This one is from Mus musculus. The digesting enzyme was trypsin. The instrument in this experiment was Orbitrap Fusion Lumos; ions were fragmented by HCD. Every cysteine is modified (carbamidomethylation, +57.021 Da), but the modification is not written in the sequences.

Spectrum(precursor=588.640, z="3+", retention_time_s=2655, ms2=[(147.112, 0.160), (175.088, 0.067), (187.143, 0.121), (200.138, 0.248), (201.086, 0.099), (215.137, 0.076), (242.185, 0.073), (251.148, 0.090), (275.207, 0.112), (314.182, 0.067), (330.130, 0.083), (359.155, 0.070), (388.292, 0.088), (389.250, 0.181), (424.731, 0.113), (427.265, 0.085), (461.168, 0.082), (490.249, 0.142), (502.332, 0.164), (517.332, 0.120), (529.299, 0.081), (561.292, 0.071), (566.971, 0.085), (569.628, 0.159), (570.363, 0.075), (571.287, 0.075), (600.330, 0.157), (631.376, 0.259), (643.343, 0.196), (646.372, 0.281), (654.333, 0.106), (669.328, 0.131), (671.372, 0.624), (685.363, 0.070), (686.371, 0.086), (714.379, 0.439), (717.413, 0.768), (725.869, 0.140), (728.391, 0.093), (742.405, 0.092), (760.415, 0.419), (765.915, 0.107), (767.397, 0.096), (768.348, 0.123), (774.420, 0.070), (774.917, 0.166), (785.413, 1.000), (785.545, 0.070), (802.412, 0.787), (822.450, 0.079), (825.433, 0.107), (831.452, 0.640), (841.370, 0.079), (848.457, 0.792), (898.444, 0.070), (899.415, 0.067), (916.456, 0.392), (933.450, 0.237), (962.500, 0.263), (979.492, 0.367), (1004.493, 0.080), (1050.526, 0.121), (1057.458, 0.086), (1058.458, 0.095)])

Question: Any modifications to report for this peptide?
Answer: Yes, it carries a diglycine remnant of ubiquitin on K1.

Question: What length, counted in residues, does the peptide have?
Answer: Residues: 15.

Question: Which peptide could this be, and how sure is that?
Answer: K[GG]AITDAAMMAEELKK
Chance of being right: 95%

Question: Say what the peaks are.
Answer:
m/z 147.112: y1
m/z 187.143: internal-IT-CO
m/z 201.086: internal-AE
m/z 215.137: internal-IT
m/z 242.185: internal-LK
m/z 275.207: y2
m/z 314.182: b2
m/z 330.130: internal-AEE
m/z 359.155: internal-TDAA
m/z 388.292: y3
m/z 424.731: y7^2
m/z 427.265: b3
m/z 461.168: internal-MAEE
m/z 490.249: y8^2
m/z 517.332: y4
m/z 561.292: y10^2
m/z 643.343: b5
m/z 646.372: y5
m/z 669.328: y12^2
m/z 714.379: b6
m/z 717.413: y6
m/z 725.869: y13^2
m/z 767.397: b7-H2O
m/z 785.413: b7
m/z 848.457: y7
m/z 898.444: b8-H2O
m/z 899.415: b8-NH3
m/z 916.456: b8
m/z 979.492: y8
m/z 1050.526: y9

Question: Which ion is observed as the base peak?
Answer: At m/z 785.413 the ion is b7, which denotes the first 7 residues (KAITDAA), charge 1+.

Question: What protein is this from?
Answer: Myosin-2 (Myh2, G3UW82), residues 1764 to 1778; the same sequence is also encoded elsewhere (other genes: 8).

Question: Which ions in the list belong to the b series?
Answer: b2, b3, b5, b6, b7 and b8.

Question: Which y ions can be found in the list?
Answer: y1, y2, y3, y4, y5, y6, y7, y8, y9, y10, y12 and y13.